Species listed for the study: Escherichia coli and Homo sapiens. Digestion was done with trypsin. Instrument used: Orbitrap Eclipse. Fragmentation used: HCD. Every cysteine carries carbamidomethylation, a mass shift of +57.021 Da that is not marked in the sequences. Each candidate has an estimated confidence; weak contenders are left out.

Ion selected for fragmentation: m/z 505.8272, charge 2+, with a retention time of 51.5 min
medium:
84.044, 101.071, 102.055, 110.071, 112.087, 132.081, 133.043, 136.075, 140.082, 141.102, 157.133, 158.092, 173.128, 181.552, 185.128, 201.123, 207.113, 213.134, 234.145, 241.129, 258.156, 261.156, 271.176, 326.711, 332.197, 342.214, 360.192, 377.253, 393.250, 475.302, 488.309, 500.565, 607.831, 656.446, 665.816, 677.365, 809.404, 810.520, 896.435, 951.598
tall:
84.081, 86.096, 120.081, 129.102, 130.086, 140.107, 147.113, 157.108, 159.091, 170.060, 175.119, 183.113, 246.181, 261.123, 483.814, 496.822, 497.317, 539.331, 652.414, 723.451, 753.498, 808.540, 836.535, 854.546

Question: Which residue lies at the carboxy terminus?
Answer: Arginine, R.

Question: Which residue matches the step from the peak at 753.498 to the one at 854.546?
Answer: That is a gap of 101.048, so it matches threonine (T) (residue mass 101.048).

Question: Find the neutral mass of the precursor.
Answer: It comes to 1009.640 Da, via (m/z − 1.00728) × 2.

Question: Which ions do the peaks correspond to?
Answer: L/I immonium at 86.096; precursor-NH3++ at 497.317; y1 at 175.119; precursor-H2O++ at 496.822; y7 at 753.498; y8 at 854.546; b7 at 723.451; b8 at 836.535; y1-H2O at 157.108; a8 at 808.540; b6 at 652.414; b5 at 539.331; y2-NH3 at 271.176; y1-NH3 at 158.092; R-NH3 immonium at 112.087; b2 at 258.156; y3-NH3 at 342.214; y7++ at 377.253; b2-NH3 at 241.129; y6 at 656.446; b6++ at 326.711

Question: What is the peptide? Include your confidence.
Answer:
1. RTPALIALR - 99%

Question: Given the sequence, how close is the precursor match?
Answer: Using the theoretical m/z of 505.8271, one obtains an error of +0.2 ppm.

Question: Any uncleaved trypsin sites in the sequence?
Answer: The missed-cleavage count is 1, with no cut after R1.